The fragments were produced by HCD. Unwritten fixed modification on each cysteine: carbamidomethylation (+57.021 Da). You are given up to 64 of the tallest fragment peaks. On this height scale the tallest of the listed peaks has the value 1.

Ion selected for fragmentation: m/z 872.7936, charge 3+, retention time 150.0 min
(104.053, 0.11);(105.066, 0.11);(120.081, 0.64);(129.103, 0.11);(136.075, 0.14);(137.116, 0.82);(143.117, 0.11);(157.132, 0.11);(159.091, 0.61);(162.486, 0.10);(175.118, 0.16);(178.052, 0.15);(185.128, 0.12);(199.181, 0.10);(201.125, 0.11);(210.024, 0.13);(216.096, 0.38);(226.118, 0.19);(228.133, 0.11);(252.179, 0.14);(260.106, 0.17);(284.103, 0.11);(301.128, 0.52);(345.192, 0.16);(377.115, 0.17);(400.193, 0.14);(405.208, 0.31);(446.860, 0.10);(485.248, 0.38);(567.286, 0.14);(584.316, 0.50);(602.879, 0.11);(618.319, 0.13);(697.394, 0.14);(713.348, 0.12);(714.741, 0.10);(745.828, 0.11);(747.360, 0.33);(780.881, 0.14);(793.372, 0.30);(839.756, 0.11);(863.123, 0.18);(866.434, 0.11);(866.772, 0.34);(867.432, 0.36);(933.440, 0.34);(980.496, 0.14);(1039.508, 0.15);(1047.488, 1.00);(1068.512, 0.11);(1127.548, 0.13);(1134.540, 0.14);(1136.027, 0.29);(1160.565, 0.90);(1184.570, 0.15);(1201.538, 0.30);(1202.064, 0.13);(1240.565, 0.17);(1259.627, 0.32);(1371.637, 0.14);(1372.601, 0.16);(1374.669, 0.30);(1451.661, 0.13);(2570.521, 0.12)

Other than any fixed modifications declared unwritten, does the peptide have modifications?
Yes, record deamidation on N11.

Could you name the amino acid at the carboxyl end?
The residue is arginine (R).

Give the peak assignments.
y1 +R at 175.118; y3 +TE at 405.208; y5 +NV at 618.319; y6 +E at 747.360; y7 +W at 933.440; y8 +N at 1047.488; y9 +I at 1160.565; y10 +V at 1259.627; y11 +N(+0.98) at 1374.669; y12++ +W at 780.881; b4-NH3++ at 226.118; immonium Y at 136.075; immonium W at 159.091

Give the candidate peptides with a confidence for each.
1. VRPDYLKAIWN(+0.98)VINWENVTER [90%]
2. VRPDYLKAIWNVINWENVTER selected as M+1 [5%]
A deamidated peptide is hard to tell from a heavier isotope of the unmodified one.

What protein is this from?
Superoxide dismutase [Mn], mitochondrial (SOD2, P04179), residues 196 to 216.

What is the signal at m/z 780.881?
The ion observed at m/z 780.881 is y12++. It represents the last 12 residues (WNVINWENVTER), charge 2+.

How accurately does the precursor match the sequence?
A theoretical m/z of 872.7905 puts the error at +3.6 ppm.